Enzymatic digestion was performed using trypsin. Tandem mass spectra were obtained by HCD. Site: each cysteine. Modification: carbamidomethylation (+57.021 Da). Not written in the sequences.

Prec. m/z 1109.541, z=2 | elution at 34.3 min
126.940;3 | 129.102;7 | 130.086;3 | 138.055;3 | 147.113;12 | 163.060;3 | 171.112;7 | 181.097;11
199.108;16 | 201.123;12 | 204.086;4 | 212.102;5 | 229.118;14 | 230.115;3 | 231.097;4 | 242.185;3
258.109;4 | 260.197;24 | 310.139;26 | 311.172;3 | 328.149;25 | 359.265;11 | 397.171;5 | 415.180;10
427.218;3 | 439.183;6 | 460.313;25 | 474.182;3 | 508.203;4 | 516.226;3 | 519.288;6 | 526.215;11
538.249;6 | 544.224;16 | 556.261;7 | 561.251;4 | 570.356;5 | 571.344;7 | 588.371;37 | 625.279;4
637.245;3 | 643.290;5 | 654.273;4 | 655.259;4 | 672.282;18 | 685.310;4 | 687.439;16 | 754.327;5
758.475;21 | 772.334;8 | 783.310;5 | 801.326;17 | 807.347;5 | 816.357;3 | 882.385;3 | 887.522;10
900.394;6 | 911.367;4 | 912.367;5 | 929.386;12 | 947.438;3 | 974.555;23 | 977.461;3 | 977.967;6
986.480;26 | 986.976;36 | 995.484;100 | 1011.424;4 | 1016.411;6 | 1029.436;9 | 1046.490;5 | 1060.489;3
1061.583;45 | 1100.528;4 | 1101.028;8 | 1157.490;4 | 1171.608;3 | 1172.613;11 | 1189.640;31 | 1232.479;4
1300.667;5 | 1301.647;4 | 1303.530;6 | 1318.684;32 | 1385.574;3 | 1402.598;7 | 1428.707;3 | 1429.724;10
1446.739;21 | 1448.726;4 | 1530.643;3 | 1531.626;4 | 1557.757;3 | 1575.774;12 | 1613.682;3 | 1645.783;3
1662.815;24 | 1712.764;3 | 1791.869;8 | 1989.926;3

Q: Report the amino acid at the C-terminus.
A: Lysine (K).

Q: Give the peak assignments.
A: 147.113 y1 | 260.197 y2 | 359.265 y3 | 460.313 y4 | 588.371 y5 | 687.439 y6 | 758.475 y7 | 887.522 y8 | 974.555 y9 | 1061.583 y10 | 1189.640 y11 | 1318.684 y12 | 1446.739 y13 | 1575.774 y14 | 1662.815 y15 | 1791.869 y16 | 995.484 y18²⁺ | 229.118 b2 | 427.218 b4 | 556.261 b5 | 643.290 b6 | 772.334 b7 | 900.394 b8 | 1029.436 b9 | 1157.490 b10 | 1531.626 b14 | 129.102 y1-H2O | 130.086 y1-NH3 | 242.185 y2-H2O | 570.356 y5-H2O | 571.344 y5-NH3 | 1172.613 y11-NH3 | 1300.667 y12-H2O | 1301.647 y12-NH3 | 1429.724 y13-NH3 | 1645.783 y15-NH3 | 986.480 y18-H2O²⁺ | 986.976 y18-NH3²⁺ | 538.249 b5-H2O | 625.279 b6-H2O | 754.327 b7-H2O | 882.385 b8-H2O | 1011.424 b9-H2O | 1613.682 b15-NH3 | 201.123 a2 | 1100.528 parent-H2O²⁺ | 1101.028 parent-NH3²⁺ | 171.112 internal AV | 181.097 internal PT-H2O | 199.108 internal PT | 212.102 internal QT-H2O | 230.115 internal QT | 231.097 internal TE | 258.109 internal EQ | 310.139 internal EPT-H2O | 328.149 internal EPT | 415.180 internal PTES | 474.182 internal ESEQ | 544.224 internal PTESE | 672.282 internal PTESEQ

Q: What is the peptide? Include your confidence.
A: VEPTESEQEQSSEAVQTVLK, secure

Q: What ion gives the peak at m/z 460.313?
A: m/z 460.313 corresponds to y4, i.e. the last 4 residues (TVLK), charge 1+.

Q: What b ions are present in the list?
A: b2, b4, b5, b6, b7, b8, b9, b10 and b14.